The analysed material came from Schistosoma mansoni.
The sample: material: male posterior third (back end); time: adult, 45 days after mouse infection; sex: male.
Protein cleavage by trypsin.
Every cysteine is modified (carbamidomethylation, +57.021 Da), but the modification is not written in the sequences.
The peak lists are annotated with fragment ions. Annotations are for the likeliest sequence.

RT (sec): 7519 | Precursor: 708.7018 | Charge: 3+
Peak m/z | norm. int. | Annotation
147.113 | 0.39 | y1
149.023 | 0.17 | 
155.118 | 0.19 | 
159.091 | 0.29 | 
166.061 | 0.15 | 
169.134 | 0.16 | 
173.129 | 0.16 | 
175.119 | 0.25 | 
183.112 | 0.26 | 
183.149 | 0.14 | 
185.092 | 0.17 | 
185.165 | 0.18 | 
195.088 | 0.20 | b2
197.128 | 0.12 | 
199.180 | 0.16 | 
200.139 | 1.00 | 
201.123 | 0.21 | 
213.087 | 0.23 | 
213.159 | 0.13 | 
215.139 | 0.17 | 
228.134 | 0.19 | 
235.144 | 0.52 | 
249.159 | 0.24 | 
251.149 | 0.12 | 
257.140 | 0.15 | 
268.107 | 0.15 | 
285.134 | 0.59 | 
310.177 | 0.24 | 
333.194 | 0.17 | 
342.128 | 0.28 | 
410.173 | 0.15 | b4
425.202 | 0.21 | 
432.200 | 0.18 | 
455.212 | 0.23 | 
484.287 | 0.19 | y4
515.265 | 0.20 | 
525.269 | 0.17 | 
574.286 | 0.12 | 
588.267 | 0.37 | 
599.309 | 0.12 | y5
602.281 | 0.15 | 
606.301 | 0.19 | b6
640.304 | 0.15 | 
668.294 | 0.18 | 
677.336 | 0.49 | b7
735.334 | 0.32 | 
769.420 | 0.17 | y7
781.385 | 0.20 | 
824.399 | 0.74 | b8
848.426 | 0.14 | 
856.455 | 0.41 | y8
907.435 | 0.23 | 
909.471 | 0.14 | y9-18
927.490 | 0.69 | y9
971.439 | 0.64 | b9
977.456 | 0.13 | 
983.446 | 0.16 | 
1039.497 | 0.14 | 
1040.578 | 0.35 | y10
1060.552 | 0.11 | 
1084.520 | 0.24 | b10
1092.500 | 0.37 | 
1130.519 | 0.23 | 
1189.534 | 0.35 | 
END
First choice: GHQSPVAFM[Oxidation]IIASGLDSHLK (prob. 0.99)
Molecular formula: C94H150N26O28S
Monoisotopic mass: 2123.0834 Da
Explained intensity: 32%
Backbone bonds with an ion: 13 of 19
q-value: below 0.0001
Order not fixed by the main ion series: G1-H2, Q3-S4, P5-V6, G14-L15, S17-L19